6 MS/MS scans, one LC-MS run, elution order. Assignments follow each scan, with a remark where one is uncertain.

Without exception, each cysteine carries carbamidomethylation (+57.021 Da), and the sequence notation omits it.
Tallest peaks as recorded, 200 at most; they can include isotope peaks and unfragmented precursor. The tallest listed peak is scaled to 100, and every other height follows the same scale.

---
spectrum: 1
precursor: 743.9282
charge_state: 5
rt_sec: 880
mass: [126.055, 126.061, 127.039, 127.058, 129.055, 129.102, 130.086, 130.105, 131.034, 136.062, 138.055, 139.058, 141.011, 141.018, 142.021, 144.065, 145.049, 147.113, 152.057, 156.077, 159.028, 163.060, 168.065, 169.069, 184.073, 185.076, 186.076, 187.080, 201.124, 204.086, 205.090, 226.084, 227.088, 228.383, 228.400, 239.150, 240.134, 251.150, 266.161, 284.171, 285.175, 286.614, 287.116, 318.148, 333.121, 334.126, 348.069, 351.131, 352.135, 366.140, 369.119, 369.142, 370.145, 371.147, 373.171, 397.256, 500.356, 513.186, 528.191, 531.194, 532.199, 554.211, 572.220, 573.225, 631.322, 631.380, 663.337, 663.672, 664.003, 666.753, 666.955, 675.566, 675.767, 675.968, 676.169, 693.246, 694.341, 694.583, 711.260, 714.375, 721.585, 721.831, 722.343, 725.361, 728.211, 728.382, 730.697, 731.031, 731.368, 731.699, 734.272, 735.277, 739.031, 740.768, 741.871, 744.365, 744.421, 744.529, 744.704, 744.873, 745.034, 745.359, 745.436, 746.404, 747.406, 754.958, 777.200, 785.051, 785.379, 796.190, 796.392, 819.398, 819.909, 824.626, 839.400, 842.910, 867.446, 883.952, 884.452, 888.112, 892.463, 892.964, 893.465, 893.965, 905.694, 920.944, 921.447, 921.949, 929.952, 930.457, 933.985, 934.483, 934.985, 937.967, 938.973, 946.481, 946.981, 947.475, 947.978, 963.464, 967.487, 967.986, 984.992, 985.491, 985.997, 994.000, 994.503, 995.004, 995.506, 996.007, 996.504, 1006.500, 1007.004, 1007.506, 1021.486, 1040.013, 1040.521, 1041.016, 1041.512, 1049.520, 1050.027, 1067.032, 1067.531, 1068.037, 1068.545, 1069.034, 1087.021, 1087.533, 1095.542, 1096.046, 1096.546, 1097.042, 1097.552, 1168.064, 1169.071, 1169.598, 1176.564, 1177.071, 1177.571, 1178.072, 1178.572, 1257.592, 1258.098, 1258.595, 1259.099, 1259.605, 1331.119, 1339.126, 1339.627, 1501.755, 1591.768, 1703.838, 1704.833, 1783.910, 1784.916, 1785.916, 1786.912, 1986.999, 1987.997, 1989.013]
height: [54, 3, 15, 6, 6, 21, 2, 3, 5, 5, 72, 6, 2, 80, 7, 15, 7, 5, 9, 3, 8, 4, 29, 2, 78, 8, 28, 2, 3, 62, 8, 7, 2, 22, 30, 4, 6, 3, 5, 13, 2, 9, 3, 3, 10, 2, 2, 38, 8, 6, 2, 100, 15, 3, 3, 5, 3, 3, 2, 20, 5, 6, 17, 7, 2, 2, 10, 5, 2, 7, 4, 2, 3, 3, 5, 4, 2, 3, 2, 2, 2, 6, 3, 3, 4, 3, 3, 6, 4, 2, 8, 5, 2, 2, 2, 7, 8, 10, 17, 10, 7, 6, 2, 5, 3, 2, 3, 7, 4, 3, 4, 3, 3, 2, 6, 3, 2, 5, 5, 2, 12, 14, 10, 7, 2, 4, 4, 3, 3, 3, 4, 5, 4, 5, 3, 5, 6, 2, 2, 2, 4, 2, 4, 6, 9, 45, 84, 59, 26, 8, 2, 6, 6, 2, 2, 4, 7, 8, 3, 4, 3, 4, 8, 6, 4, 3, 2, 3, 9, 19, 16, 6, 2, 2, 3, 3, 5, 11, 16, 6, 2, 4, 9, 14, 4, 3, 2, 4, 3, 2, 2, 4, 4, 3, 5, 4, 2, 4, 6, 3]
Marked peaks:
ion	m/z
Y1^2 13C	994.503
HexNAc fragment	138.055
HexNAc	204.086
Y1^2 13C2	995.004
Y1^2	994.000
HexNAc-2H2O	168.065
HexNAc-H2O	186.076
Y1^2 13C3	995.506
y1-18	129.102
Y2^2 13C	1096.046
Y3^2 13C2	1177.571
Y2^2 13C2	1096.546
HexNAc fragment	144.065
Y4^2 13C2	1258.595
Y0^2 13C	892.964
y2	284.171
Y0^2	892.463
Y3^2 13C	1177.071
Y0^2 13C2	893.465
Y4^2 13C	1258.098
Y2^2	1095.542
Y1+Fuc^2 13C	1067.531
HexNAc 13C	205.090
Y0^2 13C3	893.965
Y1 13C	1987.997
Y2^3 13C	731.031
Y1+Fuc^2 13C2	1068.037
Y3^2 13C3	1178.072
Y2^2 13C3	1097.042
HexHexNAc	366.140
HexNAc fragment 13C	139.058
b2-18	240.134
y1	147.113
y3	397.256
Y0 13C	1784.916
Y3^2	1176.564
y2-18	266.161
Y4^2	1257.592
Y2^3 13C2	731.368
Y1	1986.999
Y1+Fuc^2	1067.032
Y1+Fuc^2 13C3	1068.545
Y4^2 13C3	1259.099
Y0 13C2	1785.916
Y2^3	730.697
Y1 13C2	1989.013
y1-18 13C	130.105
b3	373.171
Y0	1783.910
HexNAc-H2O 13C	187.080
Y2^3 13C3	731.699
HexNAc-2H2O 13C	169.069
y2 13C	285.175
Y0 13C3	1786.912
Best candidate: KEDN[Glycan:HexNAc4Hex6Fuc1]KTSEDNLIIHK picked at isotope +1
Match probability: 0.90
Residues whose order the peaks leave open: K1-D3, N4-I12

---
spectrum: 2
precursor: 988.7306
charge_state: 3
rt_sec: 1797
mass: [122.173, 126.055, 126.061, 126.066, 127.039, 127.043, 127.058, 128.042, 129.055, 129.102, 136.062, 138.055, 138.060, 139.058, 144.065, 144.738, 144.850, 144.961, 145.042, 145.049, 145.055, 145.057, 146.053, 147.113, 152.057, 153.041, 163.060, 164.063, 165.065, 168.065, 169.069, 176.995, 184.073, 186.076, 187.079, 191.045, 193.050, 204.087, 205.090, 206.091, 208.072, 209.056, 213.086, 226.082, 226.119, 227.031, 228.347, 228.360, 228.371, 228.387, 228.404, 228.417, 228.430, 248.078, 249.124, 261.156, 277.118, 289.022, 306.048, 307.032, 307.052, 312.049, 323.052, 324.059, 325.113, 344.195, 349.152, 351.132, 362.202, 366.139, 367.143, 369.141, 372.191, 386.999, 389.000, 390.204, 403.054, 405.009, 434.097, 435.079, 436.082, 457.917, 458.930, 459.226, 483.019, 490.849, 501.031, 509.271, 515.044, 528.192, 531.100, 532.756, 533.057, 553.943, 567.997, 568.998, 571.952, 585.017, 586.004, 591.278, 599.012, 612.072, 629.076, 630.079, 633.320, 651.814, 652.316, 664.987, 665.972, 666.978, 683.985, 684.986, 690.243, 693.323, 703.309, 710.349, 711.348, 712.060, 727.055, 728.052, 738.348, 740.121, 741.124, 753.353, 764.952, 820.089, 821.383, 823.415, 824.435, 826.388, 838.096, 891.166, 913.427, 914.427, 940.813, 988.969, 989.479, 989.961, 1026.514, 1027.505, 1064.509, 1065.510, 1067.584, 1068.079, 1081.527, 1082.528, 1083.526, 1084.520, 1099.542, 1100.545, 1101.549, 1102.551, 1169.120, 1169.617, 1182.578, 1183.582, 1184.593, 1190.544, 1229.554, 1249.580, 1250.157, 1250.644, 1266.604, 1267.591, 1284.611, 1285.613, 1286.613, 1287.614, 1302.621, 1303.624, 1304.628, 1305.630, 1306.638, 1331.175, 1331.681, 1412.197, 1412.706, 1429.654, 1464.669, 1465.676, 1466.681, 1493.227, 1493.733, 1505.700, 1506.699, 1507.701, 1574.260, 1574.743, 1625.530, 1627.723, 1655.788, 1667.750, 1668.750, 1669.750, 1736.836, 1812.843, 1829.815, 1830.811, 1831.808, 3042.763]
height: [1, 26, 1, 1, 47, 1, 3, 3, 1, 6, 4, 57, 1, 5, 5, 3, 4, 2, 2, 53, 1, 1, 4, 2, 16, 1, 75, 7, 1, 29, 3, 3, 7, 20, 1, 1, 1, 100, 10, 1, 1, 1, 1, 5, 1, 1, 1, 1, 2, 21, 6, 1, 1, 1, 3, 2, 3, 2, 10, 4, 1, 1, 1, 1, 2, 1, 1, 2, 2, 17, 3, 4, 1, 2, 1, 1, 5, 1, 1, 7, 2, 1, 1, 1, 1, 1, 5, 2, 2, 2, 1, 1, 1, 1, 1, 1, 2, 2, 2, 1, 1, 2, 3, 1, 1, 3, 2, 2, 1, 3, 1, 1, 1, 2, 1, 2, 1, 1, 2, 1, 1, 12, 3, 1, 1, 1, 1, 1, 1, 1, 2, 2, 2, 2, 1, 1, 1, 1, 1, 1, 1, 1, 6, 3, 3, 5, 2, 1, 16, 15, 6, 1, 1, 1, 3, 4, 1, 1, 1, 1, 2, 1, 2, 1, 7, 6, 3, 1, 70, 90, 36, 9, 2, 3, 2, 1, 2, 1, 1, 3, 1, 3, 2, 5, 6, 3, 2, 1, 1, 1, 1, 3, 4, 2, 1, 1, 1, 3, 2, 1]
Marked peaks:
ion	m/z
HexNAc	204.087
Y1 13C	1303.624
Y1	1302.621
HexNAc fragment	138.055
Y1 13C2	1304.628
HexNAc-2H2O	168.065
HexNAc-H2O	186.076
HexHexNAc	366.139
Y0	1099.542
Y0 13C	1100.545
HexNAc 13C	205.090
Y1 13C3	1305.630
Y2 13C	1506.699
y1-18	129.102
Y0 13C2	1101.549
HexNAc fragment 13C	139.058
HexNAc fragment	144.065
Y2	1505.700
Y3 13C	1668.750
HexNAc-2H2O 13C	169.069
Y2 13C2	1507.701
b2	277.118
Y1^2	651.814
HexHexNAc 13C	367.143
a2	249.124
Y3	1667.750
Y1^2 13C	652.316
Hex2HexNAc	528.192
Y3 13C2	1669.750
y4	509.271
y3	362.202
y1	147.113
y6-17	693.323
y6	710.349
y2	261.156
b6	738.348
b5	591.278
HexNAc-H2O 13C	187.079
b3-18	372.191
HexNAc 13C2	206.091
Y0 13C3	1102.551
Y2^2	753.353
y6 13C	711.348
SNF internal	349.152
y3-18	344.195
Best candidate: EFISN[Glycan:HexNAc2Hex9]FTNK
Match probability: 0.90
Residues whose order the peaks leave open: E1-F2, S4-N5

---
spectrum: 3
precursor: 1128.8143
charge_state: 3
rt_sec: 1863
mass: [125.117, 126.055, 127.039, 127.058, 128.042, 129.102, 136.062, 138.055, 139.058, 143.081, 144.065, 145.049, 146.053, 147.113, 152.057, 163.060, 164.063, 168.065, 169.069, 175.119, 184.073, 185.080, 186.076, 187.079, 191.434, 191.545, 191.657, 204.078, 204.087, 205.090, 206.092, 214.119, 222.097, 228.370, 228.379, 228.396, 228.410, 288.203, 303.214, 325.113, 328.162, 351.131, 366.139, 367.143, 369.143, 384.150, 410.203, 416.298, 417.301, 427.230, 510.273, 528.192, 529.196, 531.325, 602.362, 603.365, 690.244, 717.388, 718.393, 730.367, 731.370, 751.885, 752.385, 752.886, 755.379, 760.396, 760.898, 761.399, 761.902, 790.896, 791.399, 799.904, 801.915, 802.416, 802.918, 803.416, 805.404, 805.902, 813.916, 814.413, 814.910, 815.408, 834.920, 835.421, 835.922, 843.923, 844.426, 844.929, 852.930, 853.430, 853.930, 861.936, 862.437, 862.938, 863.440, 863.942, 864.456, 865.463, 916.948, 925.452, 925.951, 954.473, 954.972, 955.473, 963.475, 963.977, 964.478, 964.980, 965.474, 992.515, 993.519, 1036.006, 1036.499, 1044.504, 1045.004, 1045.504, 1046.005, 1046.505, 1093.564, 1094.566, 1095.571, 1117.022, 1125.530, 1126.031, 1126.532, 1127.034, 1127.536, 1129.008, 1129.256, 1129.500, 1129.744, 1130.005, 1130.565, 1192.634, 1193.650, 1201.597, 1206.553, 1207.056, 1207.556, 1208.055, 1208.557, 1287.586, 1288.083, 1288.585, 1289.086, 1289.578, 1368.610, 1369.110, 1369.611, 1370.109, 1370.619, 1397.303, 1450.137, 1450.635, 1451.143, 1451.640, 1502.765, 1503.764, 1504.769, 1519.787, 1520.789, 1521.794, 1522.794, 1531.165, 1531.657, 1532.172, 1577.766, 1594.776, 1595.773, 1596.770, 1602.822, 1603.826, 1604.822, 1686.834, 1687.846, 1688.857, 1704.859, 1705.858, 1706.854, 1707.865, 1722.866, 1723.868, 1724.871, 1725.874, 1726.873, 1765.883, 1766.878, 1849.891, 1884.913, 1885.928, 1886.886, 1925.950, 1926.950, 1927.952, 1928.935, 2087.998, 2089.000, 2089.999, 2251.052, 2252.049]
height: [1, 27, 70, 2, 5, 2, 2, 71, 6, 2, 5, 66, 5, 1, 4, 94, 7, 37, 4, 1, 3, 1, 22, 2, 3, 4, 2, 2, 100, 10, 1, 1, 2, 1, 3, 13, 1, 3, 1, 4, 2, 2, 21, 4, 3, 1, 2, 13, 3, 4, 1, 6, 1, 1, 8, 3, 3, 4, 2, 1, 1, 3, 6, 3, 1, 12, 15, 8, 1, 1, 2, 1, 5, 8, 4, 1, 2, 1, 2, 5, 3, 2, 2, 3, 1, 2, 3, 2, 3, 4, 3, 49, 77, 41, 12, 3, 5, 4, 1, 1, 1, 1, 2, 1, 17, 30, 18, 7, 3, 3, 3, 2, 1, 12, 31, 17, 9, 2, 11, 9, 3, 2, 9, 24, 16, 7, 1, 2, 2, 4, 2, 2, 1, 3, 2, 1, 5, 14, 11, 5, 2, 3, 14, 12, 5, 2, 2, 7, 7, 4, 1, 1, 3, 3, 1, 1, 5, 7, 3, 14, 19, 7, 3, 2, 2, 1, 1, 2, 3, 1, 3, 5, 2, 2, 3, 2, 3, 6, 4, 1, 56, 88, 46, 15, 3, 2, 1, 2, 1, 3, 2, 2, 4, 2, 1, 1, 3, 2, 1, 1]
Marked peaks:
ion	m/z
HexNAc	204.087
Y1 13C	1723.868
Y1^2 13C	862.437
HexNAc fragment	138.055
Y1	1722.866
Y1^2	861.936
Y1 13C2	1724.871
Y1^2 13C2	862.938
HexNAc-2H2O	168.065
Y2^2 13C	963.977
HexNAc-H2O	186.076
HexHexNAc	366.139
Y0 13C	1520.789
Y2^2 13C2	964.478
Y2^2	963.475
Y1 13C3	1725.874
Y0^2 13C	760.898
Y0	1519.787
y3	416.298
Y3^2	1044.504
Y0^2	760.396
Y1^2 13C3	863.440
y9	1093.564
HexNAc 13C	205.090
Y4^2	1125.530
y9 13C	1094.566
Y0^2 13C2	761.399
y5	602.362
Y0 13C2	1521.794
Y2^2 13C3	964.980
Hex2HexNAc	528.192
HexNAc fragment 13C	139.058
y7	864.456
HexNAc fragment	144.065
Y5^2	1206.553
b5	427.230
HexNAc-2H2O 13C	169.069
y7 13C	865.463
HexHexNAc 13C	367.143
Y2 13C	1926.950
y6	717.388
y8	992.515
y5 13C	603.365
y8 13C	993.519
y3 13C	417.301
Y0 13C3	1522.794
y10	1192.634
y9 13C2	1095.571
Y2 13C2	1927.952
b2	143.081
HexNAc-H2O 13C	187.079
Y2	1925.950
y1-18	129.102
b4	328.162
b5-17	410.203
y6 13C	718.393
Hex2HexNAc 13C	529.196
Y0^2 13C3	761.902
HexNAc 13C2	206.092
Y3	2087.998
y2	303.214
y4	531.325
Best candidate: AAAN[Glycan:HexNAc2Hex9]VTQFDADLRK
Match probability: 0.90
Residues whose order the peaks leave open: A3-N4, R13-K14

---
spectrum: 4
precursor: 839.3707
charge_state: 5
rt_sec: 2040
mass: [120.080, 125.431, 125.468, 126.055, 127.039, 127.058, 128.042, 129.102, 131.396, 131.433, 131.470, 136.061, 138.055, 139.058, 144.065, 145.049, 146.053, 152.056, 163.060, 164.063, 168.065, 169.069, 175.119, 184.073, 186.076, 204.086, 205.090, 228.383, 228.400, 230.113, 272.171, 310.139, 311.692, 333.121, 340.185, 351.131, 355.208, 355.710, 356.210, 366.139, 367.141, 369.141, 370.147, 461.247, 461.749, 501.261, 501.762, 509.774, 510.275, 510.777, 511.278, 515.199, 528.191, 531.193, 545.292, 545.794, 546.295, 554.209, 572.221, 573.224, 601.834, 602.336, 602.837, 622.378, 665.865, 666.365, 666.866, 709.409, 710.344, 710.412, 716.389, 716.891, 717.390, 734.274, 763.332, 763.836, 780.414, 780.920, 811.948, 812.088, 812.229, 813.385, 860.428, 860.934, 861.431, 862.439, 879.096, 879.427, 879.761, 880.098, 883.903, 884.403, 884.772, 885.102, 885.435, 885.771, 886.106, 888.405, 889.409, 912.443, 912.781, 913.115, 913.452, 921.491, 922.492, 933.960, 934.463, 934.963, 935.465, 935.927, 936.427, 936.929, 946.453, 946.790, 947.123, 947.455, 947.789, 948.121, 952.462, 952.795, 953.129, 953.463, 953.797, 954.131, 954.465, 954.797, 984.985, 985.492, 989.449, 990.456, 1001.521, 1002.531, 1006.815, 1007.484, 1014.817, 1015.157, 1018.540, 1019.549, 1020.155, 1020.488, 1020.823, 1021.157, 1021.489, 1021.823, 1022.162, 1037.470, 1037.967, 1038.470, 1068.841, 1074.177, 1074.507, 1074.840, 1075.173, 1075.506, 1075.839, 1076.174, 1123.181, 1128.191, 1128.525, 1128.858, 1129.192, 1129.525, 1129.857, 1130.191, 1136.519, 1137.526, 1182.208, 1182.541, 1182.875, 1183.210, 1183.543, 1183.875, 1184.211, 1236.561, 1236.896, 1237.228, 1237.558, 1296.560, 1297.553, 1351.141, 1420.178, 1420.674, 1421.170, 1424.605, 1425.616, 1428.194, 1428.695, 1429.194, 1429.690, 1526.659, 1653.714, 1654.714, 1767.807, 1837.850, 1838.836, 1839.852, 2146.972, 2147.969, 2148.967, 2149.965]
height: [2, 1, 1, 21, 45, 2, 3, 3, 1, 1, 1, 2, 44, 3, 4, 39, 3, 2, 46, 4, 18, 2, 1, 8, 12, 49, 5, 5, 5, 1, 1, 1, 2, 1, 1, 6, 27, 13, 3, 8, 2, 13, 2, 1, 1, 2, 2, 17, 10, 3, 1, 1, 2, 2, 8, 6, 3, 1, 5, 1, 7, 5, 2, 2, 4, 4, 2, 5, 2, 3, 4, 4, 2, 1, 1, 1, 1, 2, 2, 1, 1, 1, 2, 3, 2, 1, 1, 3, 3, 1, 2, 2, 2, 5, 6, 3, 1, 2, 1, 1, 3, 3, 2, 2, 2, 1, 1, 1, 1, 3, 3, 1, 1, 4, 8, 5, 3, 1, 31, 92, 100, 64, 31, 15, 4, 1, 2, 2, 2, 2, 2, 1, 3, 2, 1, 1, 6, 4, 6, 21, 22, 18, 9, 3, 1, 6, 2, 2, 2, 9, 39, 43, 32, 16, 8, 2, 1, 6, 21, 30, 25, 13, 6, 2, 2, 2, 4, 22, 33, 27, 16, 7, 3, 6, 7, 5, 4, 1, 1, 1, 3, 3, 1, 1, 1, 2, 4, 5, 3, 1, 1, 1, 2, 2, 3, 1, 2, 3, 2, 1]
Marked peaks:
ion	m/z
Y1^3 13C2	953.129
Y1^3 13C	952.795
Y1^3 13C3	953.463
HexNAc	204.086
HexNAc fragment	138.055
Y1^3	952.462
Y4^3 13C2	1128.858
y6^2	355.208
Y4^3 13C3	1129.192
Y4^3 13C	1128.525
HexNAc-2H2O	168.065
y9^2	509.774
y6^2 13C	355.710
HexNAc-H2O	186.076
y9^2 13C	510.275
Y3^3	1074.177
HexHexNAc	366.139
y10^2	545.292
y11^2	601.834
y10^2 13C	545.794
y9	1018.540
Y2^3	1020.155
Y0^3 13C2	885.435
Y4^3	1128.191
y6	709.409
y11^2 13C	602.336
Y1^2 13C2	1429.194
Y0^3 13C	885.102
HexNAc 13C	205.090
Y1^2 13C	1428.695
HexNAc fragment	144.065
y12^2	665.865
Y5^3	1182.208
y9 13C	1019.549
y13^2	716.389
y13^2 13C	716.891
y12^2 13C	666.365
Y0^3 13C3	885.771
HexNAc fragment 13C	139.058
Y1^2 13C3	1429.690
y9^2 13C2	510.777
y6^2 13C2	356.210
y15^2 13C	860.934
y10^2 13C2	546.295
y6 13C	710.412
y11^2 13C2	602.837
y5^2	311.692
y13^2 13C2	717.390
y9-17	1001.521
y15^2	860.428
y9-17^2 13C	501.762
Y0^3	884.772
y15^2 13C2	861.431
y9-17^2	501.261
HexHexNAc 13C	367.141
y14^2 13C	780.920
y12^2 13C2	666.866
HexNAc-2H2O 13C	169.069
Hex2HexNAc	528.191
y5	622.378
y8	921.491
Imm-F	120.080
Y1^2	1428.194
y8 13C	922.492
y2	272.171
y9-17 13C	1002.531
PPD internal	310.139
y1	175.119
y8^2	461.247
y8^2 13C	461.749
y14^2	780.414
y9^2 13C3	511.278
Best candidate: RGEEN[Glycan:HexNAc2Hex7]VTFCQTQLAPPDSPPRPR
Match probability: 0.90
Residues whose order the peaks leave open: R1-F8, P16-D17, P19-R21

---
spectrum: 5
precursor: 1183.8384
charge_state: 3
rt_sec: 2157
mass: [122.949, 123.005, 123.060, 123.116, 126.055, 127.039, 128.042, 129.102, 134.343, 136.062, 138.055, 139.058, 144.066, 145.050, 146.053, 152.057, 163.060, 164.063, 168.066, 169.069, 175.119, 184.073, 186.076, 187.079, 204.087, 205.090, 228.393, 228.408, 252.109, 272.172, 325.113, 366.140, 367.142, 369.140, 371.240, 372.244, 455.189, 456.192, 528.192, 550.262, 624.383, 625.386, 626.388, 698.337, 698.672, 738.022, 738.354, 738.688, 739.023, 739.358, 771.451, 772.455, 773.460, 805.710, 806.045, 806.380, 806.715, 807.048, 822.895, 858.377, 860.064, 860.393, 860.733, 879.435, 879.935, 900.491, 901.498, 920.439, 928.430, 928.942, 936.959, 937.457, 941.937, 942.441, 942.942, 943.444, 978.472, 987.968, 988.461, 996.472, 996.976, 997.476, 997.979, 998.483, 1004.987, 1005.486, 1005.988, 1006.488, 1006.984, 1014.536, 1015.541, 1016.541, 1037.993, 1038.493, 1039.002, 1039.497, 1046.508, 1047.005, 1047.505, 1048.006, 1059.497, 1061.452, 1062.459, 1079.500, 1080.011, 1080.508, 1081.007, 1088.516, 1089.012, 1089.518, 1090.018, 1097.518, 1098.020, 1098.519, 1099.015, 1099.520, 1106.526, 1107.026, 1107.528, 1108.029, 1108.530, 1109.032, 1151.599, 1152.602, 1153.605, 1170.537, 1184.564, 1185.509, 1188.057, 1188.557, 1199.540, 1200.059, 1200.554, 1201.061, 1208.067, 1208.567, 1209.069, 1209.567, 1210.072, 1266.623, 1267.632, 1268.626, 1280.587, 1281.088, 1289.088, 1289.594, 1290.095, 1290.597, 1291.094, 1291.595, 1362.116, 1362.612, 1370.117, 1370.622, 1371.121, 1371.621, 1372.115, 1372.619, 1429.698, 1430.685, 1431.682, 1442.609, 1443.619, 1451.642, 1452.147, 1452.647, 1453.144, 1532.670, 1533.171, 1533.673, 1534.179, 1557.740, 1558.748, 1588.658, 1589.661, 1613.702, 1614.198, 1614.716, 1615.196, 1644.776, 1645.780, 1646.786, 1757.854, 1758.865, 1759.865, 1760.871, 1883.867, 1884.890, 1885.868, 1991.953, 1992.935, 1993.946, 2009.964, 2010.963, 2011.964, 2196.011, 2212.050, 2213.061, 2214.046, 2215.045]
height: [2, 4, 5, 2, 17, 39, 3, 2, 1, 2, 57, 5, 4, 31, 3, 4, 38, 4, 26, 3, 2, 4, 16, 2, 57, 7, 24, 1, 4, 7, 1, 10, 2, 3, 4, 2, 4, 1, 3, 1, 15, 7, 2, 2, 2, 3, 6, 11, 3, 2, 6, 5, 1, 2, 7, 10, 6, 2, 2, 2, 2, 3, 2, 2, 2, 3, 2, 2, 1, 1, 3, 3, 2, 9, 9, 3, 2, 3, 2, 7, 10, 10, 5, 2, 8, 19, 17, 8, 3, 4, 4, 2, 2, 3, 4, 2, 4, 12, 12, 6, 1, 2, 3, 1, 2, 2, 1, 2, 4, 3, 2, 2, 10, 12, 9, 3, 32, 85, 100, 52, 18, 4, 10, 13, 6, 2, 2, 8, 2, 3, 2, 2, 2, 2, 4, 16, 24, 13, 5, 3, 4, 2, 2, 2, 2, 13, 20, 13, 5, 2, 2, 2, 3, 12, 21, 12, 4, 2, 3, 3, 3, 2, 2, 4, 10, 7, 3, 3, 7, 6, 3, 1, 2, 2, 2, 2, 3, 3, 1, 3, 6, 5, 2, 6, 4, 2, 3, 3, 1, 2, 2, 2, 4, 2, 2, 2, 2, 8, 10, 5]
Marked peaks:
ion	m/z
HexNAc	204.087
HexNAc fragment	138.055
Y1^2	1106.526
HexNAc-2H2O	168.066
Y0^2 13C	1005.486
Y0^2 13C2	1005.988
HexNAc-H2O	186.076
y6	624.383
y10 13C	1152.602
Y1^3 13C2	738.688
y10	1151.599
HexHexNAc	366.140
Y0^2 13C3	1006.488
Y0^2	1004.987
y2	272.172
y6 13C	625.386
HexNAc 13C	205.090
y7	771.451
Y1^3 13C	738.354
y10 13C2	1153.605
y14 13C	1645.780
y14 13C2	1646.786
y7 13C	772.455
HexNAc fragment 13C	139.058
b2	252.109
y9 13C	1015.541
y3	371.240
Y2^2	1208.067
HexNAc fragment	144.066
y11 13C	1267.632
y9	1014.536
Y1^3	738.022
y14	1644.776
y12	1429.698
y11	1266.623
Hex2HexNAc	528.192
y8	900.491
Y4^2	1370.117
Y1^3 13C3	739.023
HexNAc-2H2O 13C	169.069
y8 13C	901.498
HexHexNAc 13C	367.142
y15	1757.854
y1	175.119
Y1	2212.050
Y2^3	805.710
Y3^2	1289.088
y11 13C2	1268.626
y15^2	879.435
y15^2 13C	879.935
y6 13C2	626.388
HexNAc-H2O 13C	187.079
y3 13C	372.244
y14^2	822.895
y9 13C2	1016.541
b7	858.377
y7 13C2	773.460
Best candidate: HN[Glycan:HexNAc2Hex7]LSQYDHNEFPGVVPR
Match probability: 0.90
Residues whose order the peaks leave open: H1-N2, S4-Q5, P12-V14

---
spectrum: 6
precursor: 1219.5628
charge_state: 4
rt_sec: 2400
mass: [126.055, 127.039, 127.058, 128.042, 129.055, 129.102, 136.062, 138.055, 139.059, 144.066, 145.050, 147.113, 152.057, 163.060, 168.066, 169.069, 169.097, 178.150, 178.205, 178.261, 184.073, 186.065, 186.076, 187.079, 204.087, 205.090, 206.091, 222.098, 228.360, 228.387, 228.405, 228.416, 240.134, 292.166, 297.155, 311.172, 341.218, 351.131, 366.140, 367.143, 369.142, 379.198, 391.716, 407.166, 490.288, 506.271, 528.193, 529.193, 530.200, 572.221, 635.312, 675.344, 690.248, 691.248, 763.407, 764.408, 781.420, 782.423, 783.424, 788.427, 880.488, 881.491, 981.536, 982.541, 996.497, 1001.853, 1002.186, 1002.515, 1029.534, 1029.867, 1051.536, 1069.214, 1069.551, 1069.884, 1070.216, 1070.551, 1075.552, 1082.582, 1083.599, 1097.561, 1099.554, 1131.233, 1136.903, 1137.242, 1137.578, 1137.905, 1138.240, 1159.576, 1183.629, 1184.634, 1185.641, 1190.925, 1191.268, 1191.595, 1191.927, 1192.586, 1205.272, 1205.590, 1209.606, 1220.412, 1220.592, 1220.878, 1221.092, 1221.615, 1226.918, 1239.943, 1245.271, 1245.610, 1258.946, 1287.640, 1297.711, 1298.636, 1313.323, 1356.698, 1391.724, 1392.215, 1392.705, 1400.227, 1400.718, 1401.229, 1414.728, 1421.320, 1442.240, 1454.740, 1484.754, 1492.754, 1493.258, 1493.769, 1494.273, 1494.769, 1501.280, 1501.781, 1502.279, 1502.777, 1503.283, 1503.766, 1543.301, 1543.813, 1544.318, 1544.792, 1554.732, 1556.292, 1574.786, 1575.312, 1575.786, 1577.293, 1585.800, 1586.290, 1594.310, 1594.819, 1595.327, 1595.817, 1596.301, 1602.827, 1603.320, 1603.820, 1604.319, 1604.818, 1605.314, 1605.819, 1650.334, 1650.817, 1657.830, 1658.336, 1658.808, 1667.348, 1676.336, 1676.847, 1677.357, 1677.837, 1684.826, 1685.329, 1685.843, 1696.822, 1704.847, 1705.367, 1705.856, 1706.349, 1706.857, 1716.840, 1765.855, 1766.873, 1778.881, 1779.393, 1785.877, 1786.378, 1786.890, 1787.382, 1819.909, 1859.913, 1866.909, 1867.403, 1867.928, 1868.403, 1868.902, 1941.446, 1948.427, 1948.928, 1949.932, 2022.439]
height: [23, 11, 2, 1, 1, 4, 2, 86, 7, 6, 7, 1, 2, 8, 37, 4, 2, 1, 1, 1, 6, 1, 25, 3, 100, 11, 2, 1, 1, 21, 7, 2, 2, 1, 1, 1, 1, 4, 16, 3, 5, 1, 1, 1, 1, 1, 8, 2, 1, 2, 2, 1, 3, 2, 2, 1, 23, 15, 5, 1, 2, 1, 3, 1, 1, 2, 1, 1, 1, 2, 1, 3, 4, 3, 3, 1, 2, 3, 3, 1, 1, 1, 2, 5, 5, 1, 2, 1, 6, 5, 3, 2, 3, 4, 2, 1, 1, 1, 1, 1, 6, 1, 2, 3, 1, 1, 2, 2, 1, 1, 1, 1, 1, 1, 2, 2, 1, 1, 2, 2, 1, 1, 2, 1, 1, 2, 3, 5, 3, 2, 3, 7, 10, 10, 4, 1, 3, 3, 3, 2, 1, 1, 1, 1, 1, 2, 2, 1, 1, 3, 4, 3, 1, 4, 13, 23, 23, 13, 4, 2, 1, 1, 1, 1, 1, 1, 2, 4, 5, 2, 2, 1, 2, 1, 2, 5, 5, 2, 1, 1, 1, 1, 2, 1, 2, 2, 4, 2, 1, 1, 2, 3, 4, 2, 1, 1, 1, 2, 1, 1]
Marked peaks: no ion series assigned
Best candidate: unassigned

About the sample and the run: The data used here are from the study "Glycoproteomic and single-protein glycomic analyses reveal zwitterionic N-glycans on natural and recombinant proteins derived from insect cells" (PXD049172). Species in the dataset: Spodoptera frugiperda and Trichoplusia ni. Qualitative glycoproteomic survey of the native N-glycoproteome of insect cell lines used for recombinant protein production, looking for non-human glycan features such as phosphorylcholine and glucuronic acid. Whole-cell tryptic digests were enriched for glycopeptides by ion-pairing HILIC, and individual fractions were analysed by LC-MS/MS. These runs are fractions of a single pooled Sf9 sample. Sample conditions: strain: Sf9; material: whole cell lysate; medium: IPL-41 medium without additives; time: 4 days; extract: tryptic glycopeptides, IP-HILIC enriched; fraction: IP-HILIC fraction 37. Protease used: trypsin. Acquired on Orbitrap Exploris 480.